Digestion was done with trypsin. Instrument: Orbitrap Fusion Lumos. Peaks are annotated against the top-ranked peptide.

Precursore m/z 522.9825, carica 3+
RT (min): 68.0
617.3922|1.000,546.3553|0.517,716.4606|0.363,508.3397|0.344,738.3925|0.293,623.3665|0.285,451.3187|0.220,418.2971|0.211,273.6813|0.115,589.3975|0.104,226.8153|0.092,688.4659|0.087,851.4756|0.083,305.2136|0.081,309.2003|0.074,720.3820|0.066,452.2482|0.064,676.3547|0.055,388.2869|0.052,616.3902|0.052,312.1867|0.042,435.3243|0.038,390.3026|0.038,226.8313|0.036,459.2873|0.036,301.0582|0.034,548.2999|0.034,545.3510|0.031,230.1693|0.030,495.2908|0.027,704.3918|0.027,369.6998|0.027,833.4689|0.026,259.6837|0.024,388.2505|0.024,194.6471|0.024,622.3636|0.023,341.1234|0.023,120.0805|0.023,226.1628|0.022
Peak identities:
451.3187  y1
226.1628  y1^2
508.3397  y2
623.3665  y3
312.1867  y3^2
738.3925  y4
369.6998  y4^2
851.4756  y5
418.2971  b1
546.3553  b2
617.3922  b3
716.4606  b4
720.3820  y4-H2O
833.4689  y5-H2O
390.3026  a1
589.3975  a3
688.4659  a4
305.2136  tag ion
Candidate peptides:
1) [TMTpro]-LQAVLDN[Deamidated]GK[TMTpro]: 99%
Theoretical neutral mass: 1565.9274 Da | Precursor error: -1.1 ppm | Share of listed intensity explained: 80% | Observed mass: 1565.926 Da